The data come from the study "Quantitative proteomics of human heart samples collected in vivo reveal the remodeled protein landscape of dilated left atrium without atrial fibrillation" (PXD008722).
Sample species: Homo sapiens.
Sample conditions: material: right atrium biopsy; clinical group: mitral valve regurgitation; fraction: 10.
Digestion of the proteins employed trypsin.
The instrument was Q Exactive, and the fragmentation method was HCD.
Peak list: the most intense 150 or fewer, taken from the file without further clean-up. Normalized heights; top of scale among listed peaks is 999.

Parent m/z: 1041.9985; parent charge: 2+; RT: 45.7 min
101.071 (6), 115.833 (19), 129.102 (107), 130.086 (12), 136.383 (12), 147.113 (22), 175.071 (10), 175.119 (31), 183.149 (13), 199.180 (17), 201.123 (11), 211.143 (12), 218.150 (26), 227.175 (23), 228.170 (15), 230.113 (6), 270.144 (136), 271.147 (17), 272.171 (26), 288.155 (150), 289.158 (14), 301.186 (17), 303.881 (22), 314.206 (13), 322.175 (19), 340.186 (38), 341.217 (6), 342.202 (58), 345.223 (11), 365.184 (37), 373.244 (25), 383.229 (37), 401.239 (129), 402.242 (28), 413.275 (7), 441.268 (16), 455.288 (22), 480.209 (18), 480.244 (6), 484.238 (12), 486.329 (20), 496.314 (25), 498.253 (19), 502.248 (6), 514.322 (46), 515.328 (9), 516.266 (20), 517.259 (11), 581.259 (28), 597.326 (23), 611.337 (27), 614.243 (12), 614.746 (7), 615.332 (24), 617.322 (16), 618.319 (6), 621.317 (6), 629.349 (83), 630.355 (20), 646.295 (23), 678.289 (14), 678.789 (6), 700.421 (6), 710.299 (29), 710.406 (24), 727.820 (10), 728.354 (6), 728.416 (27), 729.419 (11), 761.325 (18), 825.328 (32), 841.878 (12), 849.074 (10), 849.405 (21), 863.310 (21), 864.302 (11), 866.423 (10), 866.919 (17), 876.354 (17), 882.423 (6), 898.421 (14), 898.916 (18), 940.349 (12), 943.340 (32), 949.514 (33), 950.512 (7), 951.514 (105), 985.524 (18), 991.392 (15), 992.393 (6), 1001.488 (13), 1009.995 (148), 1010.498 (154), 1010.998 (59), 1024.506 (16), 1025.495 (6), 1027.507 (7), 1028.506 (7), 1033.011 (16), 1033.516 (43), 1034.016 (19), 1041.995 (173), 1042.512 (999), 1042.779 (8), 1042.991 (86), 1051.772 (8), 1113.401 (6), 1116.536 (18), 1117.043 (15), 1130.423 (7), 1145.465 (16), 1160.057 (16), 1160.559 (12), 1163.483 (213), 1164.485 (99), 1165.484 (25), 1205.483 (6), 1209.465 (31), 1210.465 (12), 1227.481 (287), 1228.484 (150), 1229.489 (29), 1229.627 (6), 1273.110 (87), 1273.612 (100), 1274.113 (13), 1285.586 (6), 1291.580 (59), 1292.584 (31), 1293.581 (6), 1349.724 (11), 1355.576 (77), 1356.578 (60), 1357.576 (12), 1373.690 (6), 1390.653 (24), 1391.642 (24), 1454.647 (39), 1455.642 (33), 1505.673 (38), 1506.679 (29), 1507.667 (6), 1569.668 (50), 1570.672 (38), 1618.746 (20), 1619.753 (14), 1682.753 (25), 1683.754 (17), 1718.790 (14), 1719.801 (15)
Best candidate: SSILLDVKPW[+3.9949]DDETDM[+15.9949]AK (probable)
Calculated mass: 2081.9827 Da
Mass error: -0.1 ppm
Matched intensity: 62%
Cleavages seen: 16 of 17
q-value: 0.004
Protein's organism: Homo sapiens
Precursor neutral mass: 2081.982 Da
Order not shown by the fragments: none
Fragment matches: y(1) +K (147.11); y(2) +A (218.15); y(3) +M[+15.9949] (365.18); y(4) +D (480.21); y(5) +T (581.26); y(6) +E (710.30); y(7) +D (825.33); y(8) +D (940.35); y(9) +W[+3.9949] (1130.42); y(10) +P (1227.48); y(10)^2+ (614.24); y(11) +K (1355.58); y(11)^2+ (678.29); y(12) +V (1454.65); y(12)^2+ (727.82); y(13) +D (1569.67); y(14) +L (1682.75); y(14)^2+ (841.88); y(15)^2+ +L (898.42); b(2) +SS (175.07); b(3) +I (288.16); b(4) +L (401.24); b(5) +L (514.32); b(6) +D (629.35); b(7) +V (728.42); b(12) (1373.69); b(15) +ETD (1718.79); y(1)-H2O (129.10); y(1)-NH3 (130.09); y(2)-NH3 (201.12); y(3)-CH4SO (301.19); y(5)-CH4SO (517.26); y(7)-CH4SO (761.33); y(8)-CH4SO (876.35); y(9)-NH3 (1113.40); y(10)-CH4SO (1163.48); y(10)-H2O (1209.47); y(11)-CH4SO (1291.58); y(11)-CH4SO^2+ (646.30); y(12)-CH4SO (1390.65); y(13)-CH4SO (1505.67); y(14)-CH4SO (1618.75); y(15)-CH4SO^2+ (866.42); b(3)-H2O (270.14); b(4)-H2O (383.23); b(5)-H2O (496.31); b(6)-H2O (611.34); b(7)-H2O (710.41); b(11)-NH3^2+ (621.32); a(4) (373.24); a(5) (486.33); a(7) (700.42); precursor-CH4SO^2+ (1010.00); precursor^2+ (1042.00); internal IL-CO (199.18); internal IL (227.18); internal VK (228.17); internal SIL (314.21); internal LLD (342.20); internal LLDV (441.27); internal ILLD (455.29); b(3)-H2O isotope (271.15); b(3) isotope (289.16); b(4) isotope (402.24); b(5) isotope (515.33); y(10)^2+ isotope (614.75); b(6) isotope (630.36); y(11)^2+ isotope (678.79); b(7) isotope (729.42); y(15)-CH4SO^2+ isotope (866.92); y(15)^2+ isotope (898.92); precursor-CH4SO^2+ isotope (1010.50); precursor-CH4SO^2+ 2nd isotope (1011.00); y(10)-CH4SO isotope (1164.49); y(10)-CH4SO 2nd isotope (1165.48); y(10)-H2O isotope (1210.47); y(10) isotope (1228.48); y(10) 2nd isotope (1229.49); y(11)-CH4SO isotope (1292.58); y(11)-CH4SO 2nd isotope (1293.58); y(11) isotope (1356.58); y(11) 2nd isotope (1357.58); y(12) isotope (1455.64); y(13)-CH4SO isotope (1506.68); y(13) isotope (1570.67); y(14)-CH4SO isotope (1619.75); y(14) isotope (1683.75); b(15) isotope (1719.80)